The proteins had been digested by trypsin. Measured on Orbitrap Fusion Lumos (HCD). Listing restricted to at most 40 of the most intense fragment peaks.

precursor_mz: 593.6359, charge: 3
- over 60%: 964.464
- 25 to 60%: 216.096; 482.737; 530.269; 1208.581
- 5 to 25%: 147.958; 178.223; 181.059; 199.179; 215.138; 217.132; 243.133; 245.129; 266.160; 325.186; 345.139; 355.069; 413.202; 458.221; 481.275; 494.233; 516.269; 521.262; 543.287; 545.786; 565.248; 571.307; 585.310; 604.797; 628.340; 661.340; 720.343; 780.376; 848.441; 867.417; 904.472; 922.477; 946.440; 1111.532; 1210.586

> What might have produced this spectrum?
SQEIIPFPSTK(+114.04)MMR
Estimated confidence: very strong

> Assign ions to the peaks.
215.14 (int(EI-CO)); 216.10 (b2); 217.13 (int(PF-CO)); 243.13 (int(EI)); 245.13 (int(PF)); 345.14 (b3); 458.22 (b4); 482.74 (y7++); 571.31 (b5); 604.80 (y9++); 661.34 (y10++); 780.38 (y5); 867.42 (y6); 964.46 (y7); 1111.53 (y8); 1208.58 (y9)

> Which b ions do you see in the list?
b2, b3, b4 and b5.

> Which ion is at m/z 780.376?
mz=780.376; ion=y5; description=the last 5 residues (TKMMR), charge 1+

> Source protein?
Tyrosyl-DNA phosphodiesterase 2 (TDP2, O95551), residues 193 to 206.

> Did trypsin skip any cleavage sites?
No missed cleavages.